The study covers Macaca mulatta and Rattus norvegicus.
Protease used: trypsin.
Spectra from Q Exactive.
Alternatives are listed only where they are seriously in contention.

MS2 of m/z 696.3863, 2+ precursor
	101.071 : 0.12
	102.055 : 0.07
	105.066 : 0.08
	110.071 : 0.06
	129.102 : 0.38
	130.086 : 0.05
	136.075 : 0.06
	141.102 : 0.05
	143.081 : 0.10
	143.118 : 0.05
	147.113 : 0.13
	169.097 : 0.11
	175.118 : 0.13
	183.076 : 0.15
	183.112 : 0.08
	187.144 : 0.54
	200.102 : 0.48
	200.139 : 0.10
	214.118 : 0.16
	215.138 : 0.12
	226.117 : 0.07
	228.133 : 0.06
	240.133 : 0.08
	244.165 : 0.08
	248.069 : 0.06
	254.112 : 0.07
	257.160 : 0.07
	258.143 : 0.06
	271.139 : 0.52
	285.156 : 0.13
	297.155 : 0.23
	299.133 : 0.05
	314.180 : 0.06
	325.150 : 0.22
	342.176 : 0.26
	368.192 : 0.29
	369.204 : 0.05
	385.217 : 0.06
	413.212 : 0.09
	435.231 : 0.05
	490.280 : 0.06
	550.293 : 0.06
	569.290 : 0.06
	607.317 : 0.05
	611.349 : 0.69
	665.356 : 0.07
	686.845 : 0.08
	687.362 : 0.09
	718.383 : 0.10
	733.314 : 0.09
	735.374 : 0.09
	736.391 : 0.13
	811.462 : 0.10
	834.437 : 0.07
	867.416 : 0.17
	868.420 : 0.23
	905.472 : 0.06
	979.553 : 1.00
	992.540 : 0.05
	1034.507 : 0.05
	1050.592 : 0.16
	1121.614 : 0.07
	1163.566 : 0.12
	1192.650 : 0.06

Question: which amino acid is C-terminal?
K = lysine.

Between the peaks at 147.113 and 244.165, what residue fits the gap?
Gap: 97.052 | Match: proline (P) | Residue mass: 97.053

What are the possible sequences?
AQAAAPASIPAQAPK
Assignment confidence: almost certain, 99%
Runners-up: n/a

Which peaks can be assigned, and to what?
m/z 979.553: y10
m/z 611.349: y6
m/z 271.139: b3
m/z 200.102: b2
m/z 129.102: y1-H2O
m/z 368.192: int PAQA
m/z 342.176: b4
m/z 297.155: int PAQ
m/z 325.150: b4-NH3
m/z 1050.592: y11
m/z 214.118: int AAA
m/z 183.076: b2-NH3
m/z 147.113: y1
m/z 101.071: Q immonium
m/z 169.097: int AP
m/z 143.081: int AA
m/z 811.462: y8
m/z 413.212: b5
m/z 244.165: y2
m/z 240.133: int AAP
m/z 254.112: b3-NH3
m/z 490.280: y10(2+)
m/z 385.217: a5
m/z 314.180: a4
m/z 130.086: y1-NH3
m/z 141.102: int AP-CO

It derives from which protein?
60S ribosomal protein L29 (EGK_20409, G7NT15, Macaca mulatta), residues 148 to 162; it is shared, with other genes numbering 4.

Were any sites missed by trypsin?
None present.

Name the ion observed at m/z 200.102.
m/z 200.102 is identified as b2, representing the first 2 residues (AQ), charge 1+.